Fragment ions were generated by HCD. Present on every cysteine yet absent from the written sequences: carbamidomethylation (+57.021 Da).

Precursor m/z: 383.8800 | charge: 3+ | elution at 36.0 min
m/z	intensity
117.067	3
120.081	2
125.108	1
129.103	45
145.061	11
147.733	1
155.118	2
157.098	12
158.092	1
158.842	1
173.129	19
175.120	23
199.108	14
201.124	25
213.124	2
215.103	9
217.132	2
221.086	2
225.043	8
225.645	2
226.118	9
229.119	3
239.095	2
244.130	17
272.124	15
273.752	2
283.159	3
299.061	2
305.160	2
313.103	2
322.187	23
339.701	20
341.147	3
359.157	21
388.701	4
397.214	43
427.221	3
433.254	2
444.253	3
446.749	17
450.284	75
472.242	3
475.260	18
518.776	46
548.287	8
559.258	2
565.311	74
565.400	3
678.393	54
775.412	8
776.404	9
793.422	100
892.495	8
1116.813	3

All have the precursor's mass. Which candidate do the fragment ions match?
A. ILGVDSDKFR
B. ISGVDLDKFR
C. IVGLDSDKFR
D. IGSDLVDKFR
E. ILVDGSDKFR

It's B: ISGVDLDKFR. Match counts for b and y ions: 7 for A, 16 for B, 7 for C, 9 for D and 7 for E.

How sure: almost certain, 99%
Ions assigned: 117.067 int SG-CO | 120.081 imm. F | 129.103 int GV-CO | 145.061 int SG | 157.098 int GV | 158.092 y(1)-NH3 | 173.129 a(2) | 175.120 y(1) | 201.124 b(2) | 215.103 int VD | 217.132 y(3)-NH3^2 | 225.645 y(3)^2 | 229.119 int DL | 244.130 int DK | 272.124 int GVD | 283.159 y(4)^2 | 305.160 y(2)-NH3 | 322.187 y(2) | 339.701 y(5)^2 | 359.157 int SGVD | 388.701 y(6)-NH3^2 | 397.214 y(6)^2 | 433.254 y(3)-NH3 | 446.749 y(7)^2 | 450.284 y(3) | 472.242 b(5) | 475.260 y(8)^2 | 518.776 y(9)^2 | 548.287 y(4)-NH3 | 565.311 y(4) | 678.393 y(5) | 775.412 y(6)-H2O | 793.422 y(6) | 892.495 y(7)